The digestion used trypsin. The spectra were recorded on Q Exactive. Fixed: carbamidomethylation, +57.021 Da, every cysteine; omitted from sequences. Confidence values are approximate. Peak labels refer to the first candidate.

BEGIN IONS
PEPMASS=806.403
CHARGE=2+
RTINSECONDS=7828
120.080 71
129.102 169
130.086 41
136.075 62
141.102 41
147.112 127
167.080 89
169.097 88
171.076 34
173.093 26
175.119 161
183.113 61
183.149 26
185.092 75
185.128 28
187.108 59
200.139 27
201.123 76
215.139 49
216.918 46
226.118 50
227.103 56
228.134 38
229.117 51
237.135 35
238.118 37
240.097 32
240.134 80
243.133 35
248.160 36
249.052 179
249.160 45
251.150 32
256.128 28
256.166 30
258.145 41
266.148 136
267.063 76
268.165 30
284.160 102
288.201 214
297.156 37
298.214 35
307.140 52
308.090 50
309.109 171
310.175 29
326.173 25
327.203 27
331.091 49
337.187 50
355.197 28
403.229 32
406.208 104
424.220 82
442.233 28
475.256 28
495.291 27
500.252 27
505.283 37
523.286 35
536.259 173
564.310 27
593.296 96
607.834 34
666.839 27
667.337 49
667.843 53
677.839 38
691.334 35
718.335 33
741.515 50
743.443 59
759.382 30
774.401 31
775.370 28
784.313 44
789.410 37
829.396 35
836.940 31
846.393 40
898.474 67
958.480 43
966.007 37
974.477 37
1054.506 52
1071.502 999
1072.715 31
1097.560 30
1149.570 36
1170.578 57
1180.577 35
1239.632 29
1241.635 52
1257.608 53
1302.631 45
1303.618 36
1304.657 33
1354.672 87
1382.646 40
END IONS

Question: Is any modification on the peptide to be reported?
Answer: Modifications to report: none.

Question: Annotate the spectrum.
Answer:
175.119 → y(1) +R
288.201 → y(2) +L
403.229 → y(3) +D
718.335 → y(6) +EAD
846.393 → y(7) +Q
1071.502 → y(9) +PQ
536.259 → y(9)^2
1170.578 → y(10) +V
1257.608 → y(11) +S
1354.672 → y(12) +P
677.839 → y(12)^2
187.108 → b(2) +VS
258.145 → b(3) +A
355.197 → b(4) +P
442.233 → b(5) +S
500.252 → y(4)-18
169.097 → b(2)-18
240.134 → b(3)-18
337.187 → b(4)-18
424.220 → b(5)-18
523.286 → b(6)-18
327.203 → a(4)
238.118 → int. SAP-18
256.128 → int. SAP
266.148 → int. PSV-18
284.160 → int. PSV

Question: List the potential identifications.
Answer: VSAPSVPQQEADDLR
ID confidence: firm, 99%